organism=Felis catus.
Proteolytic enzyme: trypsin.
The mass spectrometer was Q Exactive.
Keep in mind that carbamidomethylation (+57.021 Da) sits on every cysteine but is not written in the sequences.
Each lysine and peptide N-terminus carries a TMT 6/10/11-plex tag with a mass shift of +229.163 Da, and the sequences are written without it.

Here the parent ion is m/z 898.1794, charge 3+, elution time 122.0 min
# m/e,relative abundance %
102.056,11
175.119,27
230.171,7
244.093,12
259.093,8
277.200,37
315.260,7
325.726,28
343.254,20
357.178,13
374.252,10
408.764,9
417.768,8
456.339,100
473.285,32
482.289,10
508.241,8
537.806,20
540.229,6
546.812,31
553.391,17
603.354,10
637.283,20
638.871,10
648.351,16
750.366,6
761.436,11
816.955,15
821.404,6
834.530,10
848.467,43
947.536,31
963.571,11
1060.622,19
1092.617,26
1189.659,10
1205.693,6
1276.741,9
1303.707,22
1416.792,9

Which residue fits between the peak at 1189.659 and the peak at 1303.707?
Here the gap is 114.048, a match for asparagine (N) with its residue mass of 114.043.

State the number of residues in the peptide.
The peptide has 22 residues.

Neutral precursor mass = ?
The calculation (m/z − 1.00728) × 3 returns 2691.516 Da.

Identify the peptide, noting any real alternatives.
1. LLPPPSEELALNELVSLTCLVR - 99%

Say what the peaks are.
| m/z | ion |
|---|---|
| 456.339 | b2 |
| 848.467 | y7 |
| 947.536 | y8 |
| 175.119 | y1 |
| 1092.617 | b8 |
| 1303.707 | y11 |
| 637.283 | internal PPPSEE |
| 343.254 | b1 |
| 1060.622 | y9 |
| 553.391 | b3 |
| 648.351 | y5 |
| 357.178 | internal LNE |
| 244.093 | internal NE |
| 761.436 | y6 |
| 102.056 | imm(E) |
| 963.571 | b7 |
| 1189.659 | y10 |
| 834.530 | b6 |
| 1276.741 | b10 |
| 1416.792 | y12 |
| 259.093 | internal EE |
| 508.241 | internal PPPSE |
| 230.171 | intact tag |
| 315.260 | a1 |
| 1205.693 | b9 |
| 540.229 | internal PPSEE |

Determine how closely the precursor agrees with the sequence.
The deviation from the calculated m/z of 898.1767 is +3.0 ppm.